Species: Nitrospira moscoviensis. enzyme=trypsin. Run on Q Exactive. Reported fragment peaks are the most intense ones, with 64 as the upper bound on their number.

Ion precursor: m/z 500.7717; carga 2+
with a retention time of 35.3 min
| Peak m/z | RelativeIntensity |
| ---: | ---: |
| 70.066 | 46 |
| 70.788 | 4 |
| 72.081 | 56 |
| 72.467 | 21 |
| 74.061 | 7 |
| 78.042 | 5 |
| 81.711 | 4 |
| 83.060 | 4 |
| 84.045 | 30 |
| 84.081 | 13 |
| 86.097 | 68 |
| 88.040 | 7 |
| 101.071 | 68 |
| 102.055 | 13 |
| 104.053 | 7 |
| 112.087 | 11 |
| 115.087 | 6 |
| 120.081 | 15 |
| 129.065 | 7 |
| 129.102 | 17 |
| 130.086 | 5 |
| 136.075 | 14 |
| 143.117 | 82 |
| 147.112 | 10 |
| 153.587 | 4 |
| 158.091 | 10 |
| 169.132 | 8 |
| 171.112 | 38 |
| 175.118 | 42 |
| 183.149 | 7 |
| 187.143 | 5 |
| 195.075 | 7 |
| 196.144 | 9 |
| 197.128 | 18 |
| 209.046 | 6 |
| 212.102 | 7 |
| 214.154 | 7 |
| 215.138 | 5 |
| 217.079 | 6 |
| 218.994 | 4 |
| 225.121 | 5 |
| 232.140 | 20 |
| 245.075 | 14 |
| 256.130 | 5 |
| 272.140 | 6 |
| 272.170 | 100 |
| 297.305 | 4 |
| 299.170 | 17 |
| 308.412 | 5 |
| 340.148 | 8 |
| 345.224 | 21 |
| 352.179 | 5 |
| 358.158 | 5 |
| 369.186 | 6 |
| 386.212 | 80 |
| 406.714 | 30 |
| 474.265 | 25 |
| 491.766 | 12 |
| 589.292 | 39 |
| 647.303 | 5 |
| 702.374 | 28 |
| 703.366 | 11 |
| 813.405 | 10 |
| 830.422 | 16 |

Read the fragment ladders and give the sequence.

The neutral mass is 999.529 Da for the 2+ precursor at m/z 500.7717.

With water plus a proton (19.018) as the starting point, the y ladder from the C-terminus reads:
y1 175.118: +156.100 = R
y2 232.140: +57.022 = G
y3 345.224: +113.084 = L/I
y4 474.265: +129.041 = E
y5 589.292: +115.027 = D
y6 702.374: +113.082 = L/I
Gap between the last y ion and the whole peptide (MH+): 298.16 = residues left unassigned

b series, N-terminal residue first, counted from a proton (1.007):
b2 171.112: +170.105 = maybe A + V, or G + L/I; order not shown
b3 299.170: +128.058 = Q

Together the steps give (170.105 Da)QLDELGR, with each open stretch written as its mass. L stands for leucine or isoleucine, which have the same mass.

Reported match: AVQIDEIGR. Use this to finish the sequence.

AV weighs 170.106, for the gap of 170.105.
Peptide mass: 999.535 Da (calculated).

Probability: 99%
Peak assignments: a(2) 143.117; Imm-L/I 86.097; Imm-Q 101.071; Imm-V 72.081; y(1) 175.118; y(5) 589.292; b(2) 171.112; y(7)-H2O 2+ 406.714; Imm-E-H2O 84.045; y(6) 702.374; y(4) 474.265; y(3) 345.224; y(2) 232.140; b(3) 299.170; internal DE 245.075; Imm-E 102.055; parent-H2O 2+ 491.766; Imm-R-NH3 112.087; y(7)-NH3 813.405; y(1)-NH3 158.091; internal IDE-H2O 340.148; Imm-D 88.040; internal DE-CO 217.079; internal IDE 358.158